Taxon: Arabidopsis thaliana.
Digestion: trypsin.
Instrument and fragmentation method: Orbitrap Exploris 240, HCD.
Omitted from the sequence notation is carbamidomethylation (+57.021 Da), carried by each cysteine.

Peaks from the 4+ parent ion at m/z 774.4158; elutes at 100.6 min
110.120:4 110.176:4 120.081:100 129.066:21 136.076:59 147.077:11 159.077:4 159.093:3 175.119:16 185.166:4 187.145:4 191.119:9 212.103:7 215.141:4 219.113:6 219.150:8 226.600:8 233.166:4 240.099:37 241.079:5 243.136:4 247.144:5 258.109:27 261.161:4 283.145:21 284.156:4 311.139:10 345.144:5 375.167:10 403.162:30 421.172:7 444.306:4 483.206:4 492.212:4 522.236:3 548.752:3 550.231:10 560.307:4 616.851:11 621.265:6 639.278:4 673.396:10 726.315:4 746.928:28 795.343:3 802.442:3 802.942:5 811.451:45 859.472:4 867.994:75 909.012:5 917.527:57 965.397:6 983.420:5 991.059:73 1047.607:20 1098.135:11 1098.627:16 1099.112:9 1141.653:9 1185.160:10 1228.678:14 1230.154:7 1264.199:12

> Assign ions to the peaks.
y1: 175.119
y3: 444.306
y8^2: 560.307
y9^2: 616.851
y10^2: 673.396
y11^2: 746.928
y12^2: 811.451
y13^2: 867.994
y14^2: 917.527
y15^2: 991.059
y16^2: 1047.607
y17^2: 1098.135
y18^2: 1141.653
y19^2: 1185.160
y20^2: 1228.678
y21^2: 1264.199
b2: 258.109
b3: 421.172
b5: 639.278
b6: 726.315
y12-H2O^2: 802.442
y12-NH3^2: 802.942
y13-NH3^2: 859.472
y14-NH3^2: 909.012
b2-H2O: 240.099
b2-NH3: 241.079
b3-H2O: 403.162
b4-H2O: 550.231
b5-H2O: 621.265
b7-H2O: 795.343
b9-H2O: 983.420
internal AS: 159.077
internal TL-CO: 187.145
internal FA-CO: 191.119
internal TL: 215.141
internal FA: 219.113
internal FV-CO: 219.150
internal LF-CO: 233.166
internal IE: 243.136
internal FV: 247.144
internal LF: 261.161
internal YF-CO: 283.145
internal YF: 311.139
F immonium: 120.081
Y immonium: 136.076
y17^2 M+1: 1098.627

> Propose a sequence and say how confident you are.
EQYFASSSTLFVIEFILFHYVEIRR
Est. probability: 90%

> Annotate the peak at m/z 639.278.
The peak at m/z 639.278 belongs to b5, i.e. the first 5 residues (EQYFA), charge 1+.